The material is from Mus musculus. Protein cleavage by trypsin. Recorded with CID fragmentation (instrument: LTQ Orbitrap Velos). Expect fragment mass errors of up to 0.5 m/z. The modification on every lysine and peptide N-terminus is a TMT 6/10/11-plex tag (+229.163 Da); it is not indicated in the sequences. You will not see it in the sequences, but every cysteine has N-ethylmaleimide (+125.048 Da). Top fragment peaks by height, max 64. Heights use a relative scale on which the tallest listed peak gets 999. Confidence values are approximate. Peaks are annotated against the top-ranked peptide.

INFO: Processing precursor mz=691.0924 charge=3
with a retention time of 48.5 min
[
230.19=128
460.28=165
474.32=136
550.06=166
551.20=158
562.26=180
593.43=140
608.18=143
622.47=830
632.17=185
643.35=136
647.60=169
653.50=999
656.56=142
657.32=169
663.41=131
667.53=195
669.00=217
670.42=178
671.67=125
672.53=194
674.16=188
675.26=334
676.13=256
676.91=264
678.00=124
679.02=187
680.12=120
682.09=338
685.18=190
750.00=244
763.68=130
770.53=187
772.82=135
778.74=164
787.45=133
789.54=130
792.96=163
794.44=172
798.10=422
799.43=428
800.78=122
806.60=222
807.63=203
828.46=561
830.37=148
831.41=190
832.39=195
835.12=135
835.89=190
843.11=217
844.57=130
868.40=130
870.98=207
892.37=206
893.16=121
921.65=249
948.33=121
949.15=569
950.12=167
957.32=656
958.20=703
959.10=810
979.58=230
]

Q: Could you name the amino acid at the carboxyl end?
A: Arginine, written R.

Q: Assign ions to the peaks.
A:
460.28  b2
474.32  y4
593.43  y8²⁺
622.47  b7²⁺
750.00  y11²⁺
787.45  b5
799.43  b10²⁺
806.60  y12²⁺
828.46  y7
843.11  b11²⁺
870.98  y13²⁺
949.15  b13²⁺

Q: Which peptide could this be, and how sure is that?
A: TEITIVKPQESVLR, very high

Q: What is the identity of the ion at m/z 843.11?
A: You are looking at b11²⁺ at m/z 843.11, which corresponds to the first 11 residues (TEITIVKPQES), charge 2+.

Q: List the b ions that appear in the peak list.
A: b2, b5, b7, b10, b11 and b13.

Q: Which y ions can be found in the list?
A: y4, y7, y8, y11, y12 and y13.